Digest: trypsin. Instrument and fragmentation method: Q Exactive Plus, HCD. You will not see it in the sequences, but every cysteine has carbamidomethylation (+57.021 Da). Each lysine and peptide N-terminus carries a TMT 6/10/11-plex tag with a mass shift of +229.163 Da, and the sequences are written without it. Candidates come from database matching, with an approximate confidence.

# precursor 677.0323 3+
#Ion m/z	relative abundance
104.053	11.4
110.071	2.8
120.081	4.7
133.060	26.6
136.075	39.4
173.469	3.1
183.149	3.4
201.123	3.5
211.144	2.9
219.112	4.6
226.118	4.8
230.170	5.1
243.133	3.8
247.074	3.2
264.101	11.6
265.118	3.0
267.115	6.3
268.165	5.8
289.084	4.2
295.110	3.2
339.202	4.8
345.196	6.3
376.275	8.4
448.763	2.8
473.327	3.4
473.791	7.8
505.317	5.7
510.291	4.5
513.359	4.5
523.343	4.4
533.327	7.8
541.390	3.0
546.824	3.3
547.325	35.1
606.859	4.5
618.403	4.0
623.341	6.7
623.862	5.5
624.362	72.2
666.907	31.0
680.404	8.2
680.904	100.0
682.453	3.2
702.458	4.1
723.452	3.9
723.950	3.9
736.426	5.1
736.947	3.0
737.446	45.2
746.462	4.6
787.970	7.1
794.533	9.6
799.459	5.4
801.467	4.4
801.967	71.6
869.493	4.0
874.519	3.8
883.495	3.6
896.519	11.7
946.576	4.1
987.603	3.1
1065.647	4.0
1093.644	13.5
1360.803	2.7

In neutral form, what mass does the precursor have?
2028.075 Da; that is (m/z − 1.00728) times 3.

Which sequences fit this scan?
1. DKPFFPGLIEYMN (secure)

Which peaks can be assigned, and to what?
* 680.904 = b8^2
* 624.362 = b7^2
* 801.967 = b10^2
* 737.446 = b9^2
* 136.075 = Y immonium
* 547.325 = b5^2
* 133.060 = y1
* 1093.644 = b5
* 264.101 = y2
* 104.053 = M immonium
* 473.791 = b4^2
* 267.115 = int(YM-28)
* 345.196 = b1
* 268.165 = int(PGL)
* 230.170 = intact tag
* 120.081 = F immonium
* 510.291 = int(PGLIE)
* 702.458 = b2
* 946.576 = b4
* 1065.647 = a5
* 243.133 = int(IE)
* 883.495 = b11^2
* 247.074 = y2-17
* 295.110 = int(YM)
* 1360.803 = b8

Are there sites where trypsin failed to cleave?
Missed sites: 0.

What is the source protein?
Nucleoside diphosphate kinase (CTHT_0064950, G0SG41, Chaetomium thermophilum), residues 57 to 69.

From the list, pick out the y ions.
y1 and y2.

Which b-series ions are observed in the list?
b1, b2, b4, b5, b7, b8, b9, b10 and b11.